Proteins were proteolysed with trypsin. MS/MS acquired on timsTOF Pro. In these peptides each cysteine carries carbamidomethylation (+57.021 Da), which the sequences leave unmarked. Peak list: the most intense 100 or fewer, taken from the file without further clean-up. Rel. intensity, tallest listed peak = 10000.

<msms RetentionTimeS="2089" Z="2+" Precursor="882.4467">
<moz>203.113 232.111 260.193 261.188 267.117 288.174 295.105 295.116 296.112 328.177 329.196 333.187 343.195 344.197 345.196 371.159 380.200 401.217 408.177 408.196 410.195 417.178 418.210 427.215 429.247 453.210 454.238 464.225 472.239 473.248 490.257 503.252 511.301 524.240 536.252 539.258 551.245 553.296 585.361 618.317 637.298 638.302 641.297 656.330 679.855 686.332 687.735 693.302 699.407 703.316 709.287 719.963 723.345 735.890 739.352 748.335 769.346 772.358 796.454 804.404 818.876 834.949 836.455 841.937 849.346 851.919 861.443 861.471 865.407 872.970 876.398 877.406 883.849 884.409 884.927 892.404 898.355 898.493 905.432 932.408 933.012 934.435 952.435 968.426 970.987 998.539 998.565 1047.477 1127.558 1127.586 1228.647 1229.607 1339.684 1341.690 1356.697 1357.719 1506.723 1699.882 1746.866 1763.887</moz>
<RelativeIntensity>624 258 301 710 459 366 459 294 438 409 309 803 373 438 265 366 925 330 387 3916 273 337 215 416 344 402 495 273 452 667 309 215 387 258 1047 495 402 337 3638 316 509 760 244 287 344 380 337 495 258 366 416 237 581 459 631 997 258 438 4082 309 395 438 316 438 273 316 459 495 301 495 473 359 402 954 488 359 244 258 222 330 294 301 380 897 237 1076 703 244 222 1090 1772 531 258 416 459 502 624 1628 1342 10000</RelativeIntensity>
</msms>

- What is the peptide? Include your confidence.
  1) M(ox)FIQTETTPNPEVLK	99%

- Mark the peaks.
  prec 1763.887
y7 796.454
b3 408.196
y5 585.361
y11 1228.647
y10 1127.586
y9 998.539
b4 536.252
b6-H2O 748.335
a3 380.200
b8 968.426
b5 637.298
a2 267.117
y12 1356.697
IQTE internal 472.239
b3-CH4SO 344.197
IQT internal 343.195
y2 260.193
b2 295.116
y6 699.407
y12-NH3 1339.684
b9-H2O 1047.477

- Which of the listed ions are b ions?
  b2, b3, b4, b5 and b8.